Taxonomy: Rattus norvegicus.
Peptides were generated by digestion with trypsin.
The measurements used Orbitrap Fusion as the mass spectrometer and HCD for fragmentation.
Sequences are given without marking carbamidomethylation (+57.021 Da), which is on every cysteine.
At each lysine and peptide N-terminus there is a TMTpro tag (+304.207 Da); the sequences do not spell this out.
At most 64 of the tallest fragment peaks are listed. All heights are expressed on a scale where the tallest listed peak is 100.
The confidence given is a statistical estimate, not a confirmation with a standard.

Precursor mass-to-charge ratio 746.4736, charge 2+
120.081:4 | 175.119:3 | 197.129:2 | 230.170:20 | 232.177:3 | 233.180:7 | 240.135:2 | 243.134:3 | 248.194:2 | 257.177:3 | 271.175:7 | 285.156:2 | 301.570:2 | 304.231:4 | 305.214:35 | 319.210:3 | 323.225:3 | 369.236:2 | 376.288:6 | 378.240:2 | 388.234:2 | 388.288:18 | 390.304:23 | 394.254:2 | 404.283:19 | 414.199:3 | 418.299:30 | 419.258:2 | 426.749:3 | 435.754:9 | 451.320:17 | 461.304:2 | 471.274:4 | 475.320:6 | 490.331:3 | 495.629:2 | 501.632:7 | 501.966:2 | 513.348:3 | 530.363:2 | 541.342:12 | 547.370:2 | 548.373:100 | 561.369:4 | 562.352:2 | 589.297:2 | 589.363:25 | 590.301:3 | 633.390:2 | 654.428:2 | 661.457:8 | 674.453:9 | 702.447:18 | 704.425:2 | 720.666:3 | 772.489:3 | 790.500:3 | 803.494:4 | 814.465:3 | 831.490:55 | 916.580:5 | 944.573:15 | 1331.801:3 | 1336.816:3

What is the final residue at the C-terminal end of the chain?
Lysine, written K.

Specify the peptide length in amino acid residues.
Residue count: 8.

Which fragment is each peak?
y1 +K = 451.320, y2 +P = 548.373, y3 +I = 661.457, y4 +E = 790.500, b1 +I = 418.299, b2 +G = 475.320, b3 +N = 589.363, b4 +I = 702.447, b5 +E = 831.490, b6 +I = 944.573, y2-H2O = 530.363, y4-H2O = 772.489, b5-NH3 = 814.465, a1 = 390.304, a3 = 561.369, a4 = 674.453, a5 = 803.494, a6 = 916.580, int. IE = 243.134, int. GNI = 285.156, int. GNIE = 414.199, intact tag = 305.214

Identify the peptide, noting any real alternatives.
IGNIEIPK (confidence 99%)